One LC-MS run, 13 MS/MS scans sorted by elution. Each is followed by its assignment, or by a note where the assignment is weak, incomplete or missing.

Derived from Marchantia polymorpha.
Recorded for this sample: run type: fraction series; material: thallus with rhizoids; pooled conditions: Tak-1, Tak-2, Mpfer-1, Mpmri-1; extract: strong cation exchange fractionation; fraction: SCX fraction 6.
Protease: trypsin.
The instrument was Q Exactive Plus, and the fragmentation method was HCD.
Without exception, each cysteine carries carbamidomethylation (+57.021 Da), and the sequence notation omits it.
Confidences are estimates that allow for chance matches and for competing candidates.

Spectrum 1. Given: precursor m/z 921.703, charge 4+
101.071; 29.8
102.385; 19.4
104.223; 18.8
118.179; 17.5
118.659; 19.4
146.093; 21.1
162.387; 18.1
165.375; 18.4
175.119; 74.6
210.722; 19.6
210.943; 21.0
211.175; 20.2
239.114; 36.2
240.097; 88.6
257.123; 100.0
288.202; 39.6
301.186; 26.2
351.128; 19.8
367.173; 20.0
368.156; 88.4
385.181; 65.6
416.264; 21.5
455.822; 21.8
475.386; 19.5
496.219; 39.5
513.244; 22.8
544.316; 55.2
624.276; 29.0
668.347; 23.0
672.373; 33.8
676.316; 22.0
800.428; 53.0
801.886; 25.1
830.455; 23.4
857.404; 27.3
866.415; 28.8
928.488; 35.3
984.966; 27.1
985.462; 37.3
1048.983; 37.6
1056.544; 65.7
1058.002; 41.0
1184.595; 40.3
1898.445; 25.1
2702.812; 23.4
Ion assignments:
y1	175.119
y2	288.202
y3	416.264
y4	544.316
y5	672.373
y6	800.428
y7	928.488
y8	1056.544
y9	1184.595
b2	257.123
b3	385.181
b4	513.244
b13(2+)	801.886
b17(2+)	1058.002
b2-18	239.114
b2-17	240.097
b3-18	367.173
b3-17	368.156
b4-17	496.219
b5-17	624.276
b14-17(2+)	857.404
b16-18(2+)	984.966
b16-17(2+)	985.462
b17-18(2+)	1048.983
a1	101.071
Leading candidate: QQQQQQQQQAHLQQQQQQQQQQQQQQQLR with an M+1 precursor (95%)
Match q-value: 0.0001

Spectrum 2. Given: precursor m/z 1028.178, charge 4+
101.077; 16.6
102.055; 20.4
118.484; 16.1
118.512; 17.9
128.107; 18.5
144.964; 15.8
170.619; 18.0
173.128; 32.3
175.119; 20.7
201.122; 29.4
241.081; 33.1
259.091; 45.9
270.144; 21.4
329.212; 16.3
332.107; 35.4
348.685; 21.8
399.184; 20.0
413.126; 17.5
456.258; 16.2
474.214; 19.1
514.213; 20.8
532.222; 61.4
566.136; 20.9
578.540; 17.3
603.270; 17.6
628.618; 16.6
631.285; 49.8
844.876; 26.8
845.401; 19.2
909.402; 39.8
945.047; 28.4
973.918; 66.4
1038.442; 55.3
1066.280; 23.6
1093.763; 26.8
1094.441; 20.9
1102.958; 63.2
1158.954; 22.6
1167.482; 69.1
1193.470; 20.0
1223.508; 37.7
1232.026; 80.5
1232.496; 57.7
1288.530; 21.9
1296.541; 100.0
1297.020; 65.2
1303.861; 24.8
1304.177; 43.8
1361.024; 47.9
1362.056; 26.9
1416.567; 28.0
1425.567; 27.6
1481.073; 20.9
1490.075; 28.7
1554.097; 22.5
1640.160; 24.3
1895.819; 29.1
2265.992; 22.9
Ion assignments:
y1	175.119
y5(2+)	329.212
y13(2+)	844.876
y14(2+)	909.402
y15(2+)	973.918
y16(2+)	1038.442
y17(2+)	1102.958
y18(2+)	1167.482
y19(2+)	1232.026
y20(2+)	1296.541
y21(2+)	1361.024
y24(2+)	1554.097
y26(2+)	1640.160
y26(3+)	1093.763
b2	201.122
b5	532.222
b6	631.285
y17-17(2+)	1094.441
y18-17(2+)	1158.954
y19-17(2+)	1223.508
y22-17(2+)	1416.567
y23-17(2+)	1481.073
b3-18	270.144
b4-18	399.184
b5-18	514.213
a2	173.128
internal EE-18	241.081
internal EE	259.091
internal SED	332.107
immonium E	102.055
Leading candidate: VTSEDVAQDGEEQEEEEEEEEEEEEQEEEKPTRR with an M+1 precursor (85%)
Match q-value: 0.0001

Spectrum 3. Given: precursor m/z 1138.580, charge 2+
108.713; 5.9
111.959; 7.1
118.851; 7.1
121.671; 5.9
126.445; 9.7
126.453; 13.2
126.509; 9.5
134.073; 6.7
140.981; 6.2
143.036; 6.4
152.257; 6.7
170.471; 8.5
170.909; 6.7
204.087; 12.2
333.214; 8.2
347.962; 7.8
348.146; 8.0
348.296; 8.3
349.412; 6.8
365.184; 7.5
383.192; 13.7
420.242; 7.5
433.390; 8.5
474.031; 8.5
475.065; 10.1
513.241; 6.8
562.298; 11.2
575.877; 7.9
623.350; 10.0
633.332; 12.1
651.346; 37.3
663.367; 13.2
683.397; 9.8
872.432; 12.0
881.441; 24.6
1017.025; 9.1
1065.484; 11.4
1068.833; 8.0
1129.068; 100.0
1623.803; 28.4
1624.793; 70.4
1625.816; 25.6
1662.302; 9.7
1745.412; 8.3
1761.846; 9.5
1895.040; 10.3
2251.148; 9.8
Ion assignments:
y3	333.214
y4	420.242
y7	663.367
y17	1623.803
b6	651.346
y18-17(2+)	872.432
b4-18	383.192
b6-18	633.332
a6	623.350
precursor-17(2+)	1129.068
y17 M+1	1624.793
Leading candidate: ELGTIHPSTTASTISDATASSVK with an M+2 precursor (60%)

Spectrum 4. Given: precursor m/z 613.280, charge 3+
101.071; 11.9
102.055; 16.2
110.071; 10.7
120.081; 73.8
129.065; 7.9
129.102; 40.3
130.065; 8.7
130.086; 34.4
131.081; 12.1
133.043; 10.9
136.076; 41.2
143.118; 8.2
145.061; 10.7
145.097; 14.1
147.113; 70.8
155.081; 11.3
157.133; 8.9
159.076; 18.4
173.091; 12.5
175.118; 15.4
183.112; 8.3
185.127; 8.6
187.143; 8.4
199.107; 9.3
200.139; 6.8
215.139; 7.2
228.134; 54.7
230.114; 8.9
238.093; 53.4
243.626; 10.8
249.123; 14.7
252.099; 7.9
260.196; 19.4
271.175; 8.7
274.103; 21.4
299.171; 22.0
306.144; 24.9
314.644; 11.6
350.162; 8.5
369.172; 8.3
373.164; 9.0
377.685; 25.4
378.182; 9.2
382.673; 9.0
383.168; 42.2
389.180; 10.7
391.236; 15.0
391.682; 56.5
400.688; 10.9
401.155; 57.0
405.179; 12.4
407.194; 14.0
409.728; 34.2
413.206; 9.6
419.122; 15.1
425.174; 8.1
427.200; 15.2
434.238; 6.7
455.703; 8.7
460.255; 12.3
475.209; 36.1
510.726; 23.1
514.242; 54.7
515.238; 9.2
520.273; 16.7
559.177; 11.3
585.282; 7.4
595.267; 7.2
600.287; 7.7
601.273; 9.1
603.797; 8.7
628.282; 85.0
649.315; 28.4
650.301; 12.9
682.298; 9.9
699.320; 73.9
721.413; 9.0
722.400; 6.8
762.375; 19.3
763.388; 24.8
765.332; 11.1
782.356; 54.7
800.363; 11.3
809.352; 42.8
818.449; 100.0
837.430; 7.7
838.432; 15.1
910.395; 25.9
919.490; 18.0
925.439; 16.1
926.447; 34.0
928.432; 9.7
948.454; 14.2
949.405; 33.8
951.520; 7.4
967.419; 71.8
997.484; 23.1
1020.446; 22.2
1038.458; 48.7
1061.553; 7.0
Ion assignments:
y1	147.113
y2	260.196
y3	391.236
y4	520.273
y5	649.315
y6	809.352
y6(2+)	405.179
y7	910.395
y7(2+)	455.703
y8	967.419
y9	1038.458
b2	238.093
b3	401.155
b4	514.242
b5	628.282
b5(2+)	314.644
b6	699.320
b6(2+)	350.162
b7	800.363
b7(2+)	400.688
b9	928.432
b10(2+)	515.238
y1-18	129.102
y1-17	130.086
y8-18	949.405
y8-18(2+)	475.209
y9-18	1020.446
y9-18(2+)	510.726
b6-17	682.298
b7-18	782.356
b7-18(2+)	391.682
b8-18(2+)	427.200
a3	373.164
a5	600.287
internal AG-28	101.071
internal AG	129.065
internal GT-28	131.081
internal AT-28	145.097
internal AT-18	155.081
internal GT	159.076
internal AT	173.091
internal LN-28	200.139
internal LN	228.134
internal TAG	230.114
internal LNA	299.171
internal CEE	419.122
immonium E	102.055
immonium H	110.071
immonium C(cam)	133.043
immonium Y	136.076
Leading candidate: [Carbamyl]-GHYLNATAGTCEEMLK (85%)
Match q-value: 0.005

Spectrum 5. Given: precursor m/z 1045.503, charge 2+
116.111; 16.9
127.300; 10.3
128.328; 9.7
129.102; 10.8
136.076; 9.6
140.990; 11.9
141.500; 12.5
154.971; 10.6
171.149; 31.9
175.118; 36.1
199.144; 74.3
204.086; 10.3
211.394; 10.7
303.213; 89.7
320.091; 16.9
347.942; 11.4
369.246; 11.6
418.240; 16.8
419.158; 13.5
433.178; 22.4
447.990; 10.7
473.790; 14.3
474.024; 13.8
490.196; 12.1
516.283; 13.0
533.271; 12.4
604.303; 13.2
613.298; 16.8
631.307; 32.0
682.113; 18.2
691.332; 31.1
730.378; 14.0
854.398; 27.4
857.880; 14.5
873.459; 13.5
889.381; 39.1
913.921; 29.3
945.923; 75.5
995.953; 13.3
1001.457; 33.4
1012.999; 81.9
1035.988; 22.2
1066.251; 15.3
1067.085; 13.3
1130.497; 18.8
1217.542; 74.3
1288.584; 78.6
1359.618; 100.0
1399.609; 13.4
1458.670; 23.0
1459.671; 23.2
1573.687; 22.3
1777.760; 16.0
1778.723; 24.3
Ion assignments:
y1	175.118
y2	303.213
y3	418.240
y4	533.271
y5	604.303
y6	691.332
y7	854.398
y8	1001.457
y9	1130.497
y10	1217.542
y11	1288.584
y12	1359.618
y13	1458.670
y14	1573.687
y16	1777.760
y16(2+)	889.381
y17(2+)	945.923
b2	199.144
b4	369.246
b5	516.283
b6	631.307
b7	730.378
b6-18	613.298
a2	171.149
precursor-64(2+)	1012.999
precursor-18(2+)	1035.988
internal GM[Oxidation]D	320.091
internal GM[Oxidation]DV	419.158
immonium Y	136.076
y13 M+1	1459.671
Leading candidate: VVIGM[Oxidation]DVAASEFYSADDKR with an M+1 precursor (99%)
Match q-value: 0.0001

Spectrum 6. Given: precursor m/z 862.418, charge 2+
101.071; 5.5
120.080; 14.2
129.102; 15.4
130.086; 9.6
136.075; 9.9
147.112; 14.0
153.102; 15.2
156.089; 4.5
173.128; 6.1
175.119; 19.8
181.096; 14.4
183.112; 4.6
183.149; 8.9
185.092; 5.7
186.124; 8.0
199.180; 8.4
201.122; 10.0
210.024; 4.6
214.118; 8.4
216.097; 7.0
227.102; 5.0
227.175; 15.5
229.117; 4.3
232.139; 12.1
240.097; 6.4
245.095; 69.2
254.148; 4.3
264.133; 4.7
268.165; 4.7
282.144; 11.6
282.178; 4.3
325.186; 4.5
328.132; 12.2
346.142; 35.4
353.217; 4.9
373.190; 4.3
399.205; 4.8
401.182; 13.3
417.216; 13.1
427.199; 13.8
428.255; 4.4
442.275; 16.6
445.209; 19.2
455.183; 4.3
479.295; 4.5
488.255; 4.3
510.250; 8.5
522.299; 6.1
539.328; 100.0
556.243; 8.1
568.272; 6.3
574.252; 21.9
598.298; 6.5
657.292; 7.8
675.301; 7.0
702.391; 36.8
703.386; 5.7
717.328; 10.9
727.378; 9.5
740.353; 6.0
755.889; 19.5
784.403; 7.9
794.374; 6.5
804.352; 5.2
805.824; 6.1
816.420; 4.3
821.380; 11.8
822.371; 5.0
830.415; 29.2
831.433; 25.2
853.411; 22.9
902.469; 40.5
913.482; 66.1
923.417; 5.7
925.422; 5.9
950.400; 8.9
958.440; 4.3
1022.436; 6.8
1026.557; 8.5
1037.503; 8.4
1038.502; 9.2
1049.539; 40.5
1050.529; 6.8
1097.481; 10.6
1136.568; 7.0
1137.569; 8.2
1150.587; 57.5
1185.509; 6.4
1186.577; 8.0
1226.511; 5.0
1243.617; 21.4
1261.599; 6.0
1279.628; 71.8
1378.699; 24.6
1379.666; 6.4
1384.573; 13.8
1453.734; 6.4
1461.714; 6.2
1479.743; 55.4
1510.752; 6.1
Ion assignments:
y1	175.119
y2	232.139
y4	442.275
y5	539.328
y6	702.391
y7	831.433
y8	902.469
y9	1049.539
y10	1150.587
y11	1279.628
y12	1378.699
y13	1479.743
b2	245.095
b3	346.142
b4	445.209
b5	574.252
b6	675.301
b7	822.371
b10	1185.509
y5-17	522.299
b2-64	181.096
b3-64	282.144
b3-18	328.132
b4-18	427.199
b5-18	556.243
b6-18	657.292
b7-18	804.352
a4	417.216
a7	794.374
precursor-64(2+)	830.415
precursor-18(2+)	853.411
internal TV-28	173.128
internal TV-18	183.112
internal TV	201.122
internal VE	229.117
internal PLG	268.165
immonium F	120.080
immonium Y	136.075
Leading candidate: PM[Oxidation]TVETFAEYPPLGR (95%)
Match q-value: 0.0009

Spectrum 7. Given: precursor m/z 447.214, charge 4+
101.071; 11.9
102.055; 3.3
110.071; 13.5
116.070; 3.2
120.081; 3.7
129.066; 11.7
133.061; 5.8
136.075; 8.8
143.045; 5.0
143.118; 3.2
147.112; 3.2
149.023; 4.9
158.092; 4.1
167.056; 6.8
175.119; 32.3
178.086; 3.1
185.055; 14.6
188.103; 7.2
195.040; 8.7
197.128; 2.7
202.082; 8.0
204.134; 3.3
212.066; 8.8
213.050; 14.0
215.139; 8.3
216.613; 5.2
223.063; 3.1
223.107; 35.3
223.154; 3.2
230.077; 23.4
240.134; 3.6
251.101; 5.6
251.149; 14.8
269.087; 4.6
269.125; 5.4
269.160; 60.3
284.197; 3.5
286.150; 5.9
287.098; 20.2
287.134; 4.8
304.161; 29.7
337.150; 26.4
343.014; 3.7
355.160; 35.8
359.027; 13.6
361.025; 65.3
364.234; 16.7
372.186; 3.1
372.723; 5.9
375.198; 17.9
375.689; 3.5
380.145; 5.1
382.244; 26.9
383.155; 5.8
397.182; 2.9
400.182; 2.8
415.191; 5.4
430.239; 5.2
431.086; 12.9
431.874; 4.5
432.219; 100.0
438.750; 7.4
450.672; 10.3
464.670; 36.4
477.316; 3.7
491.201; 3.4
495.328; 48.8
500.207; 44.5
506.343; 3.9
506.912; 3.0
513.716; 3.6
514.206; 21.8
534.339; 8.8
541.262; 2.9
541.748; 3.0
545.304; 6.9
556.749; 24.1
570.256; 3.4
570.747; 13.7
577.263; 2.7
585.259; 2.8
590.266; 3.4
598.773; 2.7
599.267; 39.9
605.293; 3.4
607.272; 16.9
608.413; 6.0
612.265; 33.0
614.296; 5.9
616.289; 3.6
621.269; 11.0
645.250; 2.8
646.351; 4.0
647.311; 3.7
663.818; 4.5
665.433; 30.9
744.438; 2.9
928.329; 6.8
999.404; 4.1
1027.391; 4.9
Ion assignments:
y1	175.119
y2	304.161
y3	375.198
y3(2+)	188.103
y4	432.219
y4(2+)	216.613
y5	545.304
y6	646.351
y12(2+)	647.311
b2	251.101
b3	380.145
b8	928.329
b9	1027.391
y1-17	158.092
y2-18	286.150
y2-17	287.134
y4-17	415.191
y11-17(2+)	590.266
a2	223.107
a9	999.404
immonium Q	101.071
immonium E	102.055
immonium Y	136.075
Leading candidate: SYELPDGQVITIGAER plus a calcium ion in place of two protons (+37.947 Da), site not determined (90%)

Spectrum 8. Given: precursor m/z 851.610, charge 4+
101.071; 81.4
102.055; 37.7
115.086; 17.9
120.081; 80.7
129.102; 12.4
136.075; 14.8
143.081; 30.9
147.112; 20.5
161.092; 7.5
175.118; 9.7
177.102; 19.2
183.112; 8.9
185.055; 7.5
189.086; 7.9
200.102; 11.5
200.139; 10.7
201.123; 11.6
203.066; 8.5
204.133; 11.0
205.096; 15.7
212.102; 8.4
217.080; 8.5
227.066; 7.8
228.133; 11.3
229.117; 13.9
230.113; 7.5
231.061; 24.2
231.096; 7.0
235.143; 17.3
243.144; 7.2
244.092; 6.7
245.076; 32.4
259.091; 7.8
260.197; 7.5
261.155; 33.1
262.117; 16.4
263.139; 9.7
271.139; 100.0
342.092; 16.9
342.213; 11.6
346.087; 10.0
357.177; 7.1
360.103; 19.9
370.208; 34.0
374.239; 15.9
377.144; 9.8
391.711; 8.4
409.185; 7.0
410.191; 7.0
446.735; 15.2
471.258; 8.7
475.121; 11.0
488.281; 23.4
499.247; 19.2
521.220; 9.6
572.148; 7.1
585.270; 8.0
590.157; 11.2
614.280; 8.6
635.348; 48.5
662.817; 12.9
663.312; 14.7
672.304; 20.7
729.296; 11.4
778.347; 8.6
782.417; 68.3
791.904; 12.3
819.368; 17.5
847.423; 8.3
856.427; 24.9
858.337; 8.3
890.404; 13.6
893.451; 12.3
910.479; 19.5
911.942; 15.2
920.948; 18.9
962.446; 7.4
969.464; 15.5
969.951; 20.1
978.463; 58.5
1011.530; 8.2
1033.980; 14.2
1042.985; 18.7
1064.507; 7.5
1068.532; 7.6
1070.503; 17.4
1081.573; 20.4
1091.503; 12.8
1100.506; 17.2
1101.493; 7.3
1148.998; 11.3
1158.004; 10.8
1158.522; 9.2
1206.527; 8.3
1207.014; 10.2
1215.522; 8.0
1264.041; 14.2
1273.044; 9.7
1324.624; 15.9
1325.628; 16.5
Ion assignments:
y1	147.112
y2	204.133
y3	261.155
y4	374.239
y5	488.281
y6	635.348
y7	782.417
y7(2+)	391.711
y8	910.479
y9	1011.530
y10	1068.532
y14(2+)	791.904
y15(2+)	856.427
y16(2+)	920.948
y17(2+)	978.463
y18(2+)	1042.985
y19(2+)	1100.506
y20(2+)	1158.004
y21(2+)	1215.522
y22(2+)	1273.044
b2	143.081
b3	271.139
b4	370.208
b5	499.247
b6	614.280
b7	729.296
b8	858.337
y1-18	129.102
y5-17	471.258
y8-17	893.451
y15-18(2+)	847.423
y16-18(2+)	911.942
y17-18(2+)	969.464
y17-17(2+)	969.951
y18-18(2+)	1033.980
y19-18(2+)	1091.503
y20-18(2+)	1148.998
y21-18(2+)	1206.527
y21-17(2+)	1207.014
y22-18(2+)	1264.041
a2	115.086
a3	243.144
a4	342.213
internal FG-28	177.102
internal AQ	200.102
internal QV-28	200.139
internal VE-28	201.123
internal DD-28	203.066
internal FG	205.096
internal PN	212.102
internal ED-28	217.080
internal ED-18	227.066
internal QV	228.133
internal VE	229.117
internal TQ	230.113
internal DD	231.061
internal EE-28	231.096
internal ED	245.076
internal EE	259.091
internal NF	262.117
internal EDD-18	342.092
internal DDD	346.087
internal QVE	357.177
internal EDD	360.103
internal FFN	409.185
immonium Q	101.071
immonium E	102.055
immonium F	120.081
Leading candidate: AAQVEDDEDDDDEDEERPNFGTQFFNLGGK with an M+1 precursor (99%)
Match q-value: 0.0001

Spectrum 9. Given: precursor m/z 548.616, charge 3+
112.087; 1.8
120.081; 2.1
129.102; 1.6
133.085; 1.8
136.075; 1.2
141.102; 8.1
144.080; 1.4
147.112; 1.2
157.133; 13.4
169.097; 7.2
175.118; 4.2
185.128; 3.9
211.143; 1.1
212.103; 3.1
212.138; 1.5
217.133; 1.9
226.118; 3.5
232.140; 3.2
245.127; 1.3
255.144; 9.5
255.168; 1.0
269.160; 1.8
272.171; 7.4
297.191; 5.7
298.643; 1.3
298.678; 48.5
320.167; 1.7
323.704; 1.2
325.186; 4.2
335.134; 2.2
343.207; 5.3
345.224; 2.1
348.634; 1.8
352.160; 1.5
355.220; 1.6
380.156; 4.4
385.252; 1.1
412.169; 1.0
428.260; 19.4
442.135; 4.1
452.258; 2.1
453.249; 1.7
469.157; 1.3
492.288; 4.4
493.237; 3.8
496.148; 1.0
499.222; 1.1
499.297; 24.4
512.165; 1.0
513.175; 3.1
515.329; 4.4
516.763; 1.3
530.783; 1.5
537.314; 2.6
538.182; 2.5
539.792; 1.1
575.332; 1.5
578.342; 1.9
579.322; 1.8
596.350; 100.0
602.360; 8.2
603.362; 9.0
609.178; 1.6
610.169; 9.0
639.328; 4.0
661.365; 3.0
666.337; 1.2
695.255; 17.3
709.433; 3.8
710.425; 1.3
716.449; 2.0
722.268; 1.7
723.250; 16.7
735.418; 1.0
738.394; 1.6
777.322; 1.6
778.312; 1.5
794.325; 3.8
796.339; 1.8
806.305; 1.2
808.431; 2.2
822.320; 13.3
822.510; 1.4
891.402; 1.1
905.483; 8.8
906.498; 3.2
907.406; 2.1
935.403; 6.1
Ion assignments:
y1	175.118
y2	272.171
y4	428.260
y5	499.297
y6	596.350
y6(2+)	298.678
y7	709.433
y7(2+)	355.220
y8	822.510
b2	185.128
b6	610.169
b7	723.250
b8	822.320
b9	935.403
y2-17	255.144
y6-17	579.322
y12-17(2+)	602.360
a2	157.133
a7	695.255
a8	794.325
a9	907.406
internal PA-28	141.102
internal PA	169.097
internal IP	211.143
internal PAG	226.118
internal PAGV	325.186
immonium R-17	112.087
Leading candidate: ALEGADIVIIPAGVPR with an iron(III) ion in place of three protons (+52.911 Da); the site is not settled (45%); or ALEGADLVIIPAGVPR and an iron(III) ion in place of three protons (+52.911 Da), position not fixed by the fragments (45%)
Leucine and isoleucine cannot be told apart here.

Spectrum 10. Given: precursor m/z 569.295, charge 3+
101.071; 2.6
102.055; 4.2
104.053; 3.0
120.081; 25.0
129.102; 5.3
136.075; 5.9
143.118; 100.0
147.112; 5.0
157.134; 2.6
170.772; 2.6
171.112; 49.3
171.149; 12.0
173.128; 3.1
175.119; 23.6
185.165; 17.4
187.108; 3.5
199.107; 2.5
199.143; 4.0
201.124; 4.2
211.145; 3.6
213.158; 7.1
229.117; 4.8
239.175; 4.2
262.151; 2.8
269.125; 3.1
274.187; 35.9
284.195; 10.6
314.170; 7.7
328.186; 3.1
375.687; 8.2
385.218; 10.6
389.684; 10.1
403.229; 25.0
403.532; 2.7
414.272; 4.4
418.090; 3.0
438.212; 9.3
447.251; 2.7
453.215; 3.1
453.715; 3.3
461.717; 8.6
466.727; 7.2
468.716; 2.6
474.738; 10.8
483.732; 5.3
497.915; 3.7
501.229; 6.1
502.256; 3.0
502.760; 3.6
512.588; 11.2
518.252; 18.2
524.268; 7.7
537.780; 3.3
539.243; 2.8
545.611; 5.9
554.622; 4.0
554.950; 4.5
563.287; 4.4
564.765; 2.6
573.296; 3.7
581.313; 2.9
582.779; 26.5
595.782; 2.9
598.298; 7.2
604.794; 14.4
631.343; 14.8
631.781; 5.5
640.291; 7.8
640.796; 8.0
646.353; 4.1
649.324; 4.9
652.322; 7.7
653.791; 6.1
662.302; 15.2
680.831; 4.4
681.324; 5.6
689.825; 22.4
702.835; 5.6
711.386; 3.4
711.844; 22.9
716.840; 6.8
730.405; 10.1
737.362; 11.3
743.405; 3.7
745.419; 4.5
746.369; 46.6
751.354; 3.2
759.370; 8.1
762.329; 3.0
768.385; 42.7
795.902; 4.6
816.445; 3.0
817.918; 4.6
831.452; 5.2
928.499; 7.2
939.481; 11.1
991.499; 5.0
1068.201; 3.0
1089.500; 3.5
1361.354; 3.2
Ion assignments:
y1	175.119
y2	274.187
y3	403.229
y4	518.252
y5	631.343
y6	730.405
y7	831.452
y8	928.499
y10(2+)	604.794
y11(2+)	662.302
y12(2+)	711.844
y13(2+)	768.385
y13(3+)	512.588
y14(2+)	817.918
y14(3+)	545.611
b2	171.112
b3	284.195
y3-18	385.218
y4-17	501.229
y9-18(2+)	539.243
y10-18(2+)	595.782
y11-17(2+)	653.791
y12-18(2+)	702.835
y13-18(2+)	759.370
a2	143.118
precursor-18(3+)	563.287
internal TV-28	173.128
internal VL-28	185.165
internal PT	199.107
internal TV	201.124
internal VL	213.158
internal DL	229.117
internal LVD	328.186
immonium E	102.055
Leading candidate: AVLVDLEPTVIDEVR + a calcium ion in place of two protons (+37.947 Da) (site open) (90%)

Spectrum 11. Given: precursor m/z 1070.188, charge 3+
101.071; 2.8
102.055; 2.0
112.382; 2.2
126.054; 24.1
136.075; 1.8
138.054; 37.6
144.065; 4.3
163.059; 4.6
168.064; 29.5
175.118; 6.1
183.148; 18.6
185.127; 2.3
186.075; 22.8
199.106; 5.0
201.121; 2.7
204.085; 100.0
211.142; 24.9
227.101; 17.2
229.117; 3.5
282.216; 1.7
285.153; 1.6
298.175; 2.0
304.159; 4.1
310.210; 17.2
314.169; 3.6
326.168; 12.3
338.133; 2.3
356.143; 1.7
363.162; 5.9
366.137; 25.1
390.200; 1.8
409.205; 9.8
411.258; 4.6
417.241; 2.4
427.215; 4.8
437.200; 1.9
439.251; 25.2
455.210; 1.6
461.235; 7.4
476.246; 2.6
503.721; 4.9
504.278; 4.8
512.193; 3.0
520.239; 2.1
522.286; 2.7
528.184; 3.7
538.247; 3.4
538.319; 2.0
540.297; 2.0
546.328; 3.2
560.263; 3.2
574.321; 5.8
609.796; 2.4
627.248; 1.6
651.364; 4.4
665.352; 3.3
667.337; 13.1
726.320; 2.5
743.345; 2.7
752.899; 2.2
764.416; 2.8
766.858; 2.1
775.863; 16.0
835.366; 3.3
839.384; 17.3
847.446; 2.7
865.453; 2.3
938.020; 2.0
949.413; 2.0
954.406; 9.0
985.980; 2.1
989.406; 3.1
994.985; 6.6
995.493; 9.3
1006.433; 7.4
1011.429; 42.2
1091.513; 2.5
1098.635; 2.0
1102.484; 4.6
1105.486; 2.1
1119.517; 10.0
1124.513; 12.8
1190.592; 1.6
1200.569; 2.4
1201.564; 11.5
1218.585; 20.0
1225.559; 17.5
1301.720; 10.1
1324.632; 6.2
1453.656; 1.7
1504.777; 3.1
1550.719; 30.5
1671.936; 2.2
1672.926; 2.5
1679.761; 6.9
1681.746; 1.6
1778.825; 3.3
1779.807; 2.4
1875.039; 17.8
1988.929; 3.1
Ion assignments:
y1	175.118
y2	304.159
y3	417.241
y4	504.278
y5	667.337
y7	839.384
y8	954.406
y9	1011.429
y10	1124.513
y11	1225.559
y12	1324.632
y13	1453.656
y14	1550.719
y14(2+)	775.863
y15	1679.761
y16	1778.825
y18(2+)	994.985
b3	363.162
b4	476.246
b7	835.366
b8	949.413
b9	1006.433
b10	1119.517
b11	1218.585
y14-18(2+)	766.858
y18-18(2+)	985.980
b9-17	989.406
b10-17	1102.484
b11-18	1200.569
b11-17	1201.564
a11	1190.592
internal NGL	285.153
internal LVP	310.210
internal VEP	326.168
internal EPE-18	338.133
internal EPE	356.143
internal PEVT	427.215
internal PIVE	439.251
internal VEPE	455.210
internal PEVTL	540.297
immonium Q	101.071
immonium E	102.055
immonium Y	136.075
y18(2+) M+1	995.493
Leading candidate: YAQICQANGLVPIVEPEVTLGDGDYSIER with an M+2 precursor (90%)
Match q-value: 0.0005

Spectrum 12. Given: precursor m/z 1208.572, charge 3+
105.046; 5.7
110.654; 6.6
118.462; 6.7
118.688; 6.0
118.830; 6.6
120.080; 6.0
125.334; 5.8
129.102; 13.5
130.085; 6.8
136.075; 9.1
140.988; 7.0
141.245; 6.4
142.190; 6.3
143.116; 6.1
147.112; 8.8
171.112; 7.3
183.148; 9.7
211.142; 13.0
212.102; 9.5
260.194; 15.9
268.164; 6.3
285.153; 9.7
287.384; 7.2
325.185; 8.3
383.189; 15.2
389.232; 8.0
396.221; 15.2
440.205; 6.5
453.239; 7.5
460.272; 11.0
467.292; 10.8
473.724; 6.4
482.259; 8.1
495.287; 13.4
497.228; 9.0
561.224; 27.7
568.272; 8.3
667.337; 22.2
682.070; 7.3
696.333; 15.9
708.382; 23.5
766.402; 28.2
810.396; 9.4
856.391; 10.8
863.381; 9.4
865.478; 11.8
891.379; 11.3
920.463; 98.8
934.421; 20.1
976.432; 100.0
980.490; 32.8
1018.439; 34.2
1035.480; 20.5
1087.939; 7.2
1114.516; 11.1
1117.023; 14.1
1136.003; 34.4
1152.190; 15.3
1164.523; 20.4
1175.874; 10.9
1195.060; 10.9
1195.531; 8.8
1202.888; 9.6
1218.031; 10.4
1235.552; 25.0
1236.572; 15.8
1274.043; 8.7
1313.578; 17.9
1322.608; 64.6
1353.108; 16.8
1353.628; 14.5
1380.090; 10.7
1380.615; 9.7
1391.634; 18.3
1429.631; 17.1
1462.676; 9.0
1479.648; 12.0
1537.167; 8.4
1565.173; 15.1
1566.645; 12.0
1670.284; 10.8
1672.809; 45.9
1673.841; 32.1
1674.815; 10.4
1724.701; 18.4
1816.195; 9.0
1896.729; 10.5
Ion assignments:
y1	147.112
y2	260.194
y3	389.232
y4	460.272
y6	708.382
y8	920.463
y9	1035.480
y10	1164.523
y11	1235.552
y13	1462.676
y15	1672.809
y21(2+)	1117.023
y25(2+)	1380.090
y26(2+)	1429.631
y29(2+)	1565.173
y31(2+)	1670.284
b2	171.112
b4	285.153
b6	495.287
b8	667.337
b9	766.402
b10	865.478
b11	1018.439
b14	1391.634
y1-18	129.102
y1-17	130.085
a2	143.116
a6	467.292
precursor-17(3+)	1202.888
internal GGP	212.102
internal GPL	268.164
internal PLN	325.185
internal PLGD	383.189
internal PLGDV	482.259
internal PGGSFD	561.224
immonium F	120.080
immonium Y	136.075
Leading candidate: VAGGPLGDVVDPIYPGGSFDPLNLAEDPDTFAELK plus a calcium ion in place of two protons (+37.947 Da), site not determined (40%)

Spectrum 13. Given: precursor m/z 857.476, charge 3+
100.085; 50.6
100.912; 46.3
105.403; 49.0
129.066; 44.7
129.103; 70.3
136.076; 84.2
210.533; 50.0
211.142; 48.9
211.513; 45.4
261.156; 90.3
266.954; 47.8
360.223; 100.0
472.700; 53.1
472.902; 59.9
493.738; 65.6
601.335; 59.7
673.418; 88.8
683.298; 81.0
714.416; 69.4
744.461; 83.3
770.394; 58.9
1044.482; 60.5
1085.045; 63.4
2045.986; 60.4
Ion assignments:
y2	261.156
y3	360.223
y6	673.418
y7	744.461
b6	601.335
b7	714.416
y1-18	129.103
immonium Y	136.076
Leading candidate: GGYPLLIIAEDIEQEALATLVVNK with an M+1 precursor (90%)
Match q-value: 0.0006